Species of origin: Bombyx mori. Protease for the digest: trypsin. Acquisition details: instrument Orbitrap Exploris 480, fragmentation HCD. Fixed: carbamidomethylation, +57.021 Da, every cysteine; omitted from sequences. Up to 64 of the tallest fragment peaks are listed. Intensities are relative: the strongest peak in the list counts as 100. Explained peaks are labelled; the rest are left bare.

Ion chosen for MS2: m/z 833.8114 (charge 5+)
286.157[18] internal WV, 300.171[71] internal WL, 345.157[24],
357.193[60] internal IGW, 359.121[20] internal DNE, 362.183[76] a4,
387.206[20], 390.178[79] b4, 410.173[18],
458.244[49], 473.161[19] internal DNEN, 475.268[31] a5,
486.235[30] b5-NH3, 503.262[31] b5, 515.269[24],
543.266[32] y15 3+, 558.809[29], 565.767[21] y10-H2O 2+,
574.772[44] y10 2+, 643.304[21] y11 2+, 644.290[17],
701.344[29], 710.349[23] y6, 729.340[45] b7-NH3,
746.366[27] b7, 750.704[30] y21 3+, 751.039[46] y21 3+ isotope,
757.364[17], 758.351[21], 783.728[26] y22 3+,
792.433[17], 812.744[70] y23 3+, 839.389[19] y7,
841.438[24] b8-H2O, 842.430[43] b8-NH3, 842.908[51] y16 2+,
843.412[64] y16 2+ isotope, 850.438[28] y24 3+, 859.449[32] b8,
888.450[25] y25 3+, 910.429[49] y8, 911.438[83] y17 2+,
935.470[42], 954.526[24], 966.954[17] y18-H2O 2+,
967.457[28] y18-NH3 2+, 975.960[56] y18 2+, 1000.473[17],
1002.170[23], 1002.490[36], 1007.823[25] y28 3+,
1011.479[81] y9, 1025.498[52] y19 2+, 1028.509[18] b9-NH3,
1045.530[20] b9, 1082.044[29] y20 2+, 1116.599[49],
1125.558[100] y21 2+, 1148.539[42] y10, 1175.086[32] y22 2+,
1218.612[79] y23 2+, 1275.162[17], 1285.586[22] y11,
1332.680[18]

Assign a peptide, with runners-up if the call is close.
AGNFIGWLWVDNENLSVSLVEHGLASAHHTAETSEFAR
Assignment confidence: 99%

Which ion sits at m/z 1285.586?
m/z 1285.586 represents y11, namely the last 11 residues (HHTAETSEFAR), charge 1+.